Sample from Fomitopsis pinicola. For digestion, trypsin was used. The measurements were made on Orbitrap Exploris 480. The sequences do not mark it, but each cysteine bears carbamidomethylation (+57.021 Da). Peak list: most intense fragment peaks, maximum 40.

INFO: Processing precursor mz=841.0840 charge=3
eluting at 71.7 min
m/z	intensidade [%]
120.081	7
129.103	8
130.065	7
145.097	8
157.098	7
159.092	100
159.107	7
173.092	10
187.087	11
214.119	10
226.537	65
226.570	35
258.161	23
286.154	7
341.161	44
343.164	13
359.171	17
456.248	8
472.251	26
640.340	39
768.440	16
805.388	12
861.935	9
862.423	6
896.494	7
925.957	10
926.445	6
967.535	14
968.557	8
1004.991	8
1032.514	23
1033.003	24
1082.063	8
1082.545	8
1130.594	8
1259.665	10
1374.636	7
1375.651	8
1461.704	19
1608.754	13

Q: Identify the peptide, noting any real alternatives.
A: ATWVGGVELFSDEYAQKPAPNGGK
Match probability: 99%
Lower-ranked matches: -

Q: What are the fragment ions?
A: immonium F at 120.08; y1-H2O at 129.10; a2 at 145.10; VG internal at 157.10; immonium W at 159.09; b2 at 173.09; VGG internal at 214.12; WV-CO internal at 258.16; WV internal at 286.15; b3-H2O at 341.16; GGVE internal at 343.16; b3 at 359.17; y5 at 472.25; y7 at 640.34; y8 at 768.44; y9 at 896.49; y17^2+ at 925.96; y10 at 967.54; y20^2+ at 1032.51; y11 at 1130.59; y14 at 1461.70; y15 at 1608.75

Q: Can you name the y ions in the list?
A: y5, y7, y8, y9, y10, y11, y14, y15, y17 and y20.